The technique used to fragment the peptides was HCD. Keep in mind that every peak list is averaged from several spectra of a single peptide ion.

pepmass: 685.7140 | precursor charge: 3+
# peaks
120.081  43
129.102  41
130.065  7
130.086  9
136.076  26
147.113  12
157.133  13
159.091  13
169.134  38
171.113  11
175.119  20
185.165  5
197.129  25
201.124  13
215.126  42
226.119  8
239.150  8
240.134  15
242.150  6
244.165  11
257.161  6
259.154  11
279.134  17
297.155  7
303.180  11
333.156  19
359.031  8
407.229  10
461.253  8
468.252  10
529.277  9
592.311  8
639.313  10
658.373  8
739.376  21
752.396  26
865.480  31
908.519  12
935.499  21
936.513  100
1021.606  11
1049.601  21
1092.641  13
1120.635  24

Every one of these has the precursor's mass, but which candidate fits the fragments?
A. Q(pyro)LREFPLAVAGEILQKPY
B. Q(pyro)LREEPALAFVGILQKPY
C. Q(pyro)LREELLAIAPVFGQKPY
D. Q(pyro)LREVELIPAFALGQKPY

C, which is Q(pyro)LREELLAIAPVFGQKPY.

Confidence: firm, 99%
Fragment assignments: y_2 = 279.134 | y_3 = 407.229 | y_5 = 592.311 | y_6 = 739.376 | y_8 = 935.499 | y_8^2+ = 468.252 | b_5 = 639.313 | b_6 = 752.396 | b_7 = 865.480 | b_8 = 936.513 | b_9 = 1049.601 | b_10 = 1120.635 | a_2 = 197.129 | a_8 = 908.519 | a_9 = 1021.606 | a_10 = 1092.641 | int QK = 257.161 | int FGQ = 333.156 | int FGQK = 461.253 | int PVFGQ = 529.277 | F immonium = 120.081 | Y immonium = 136.076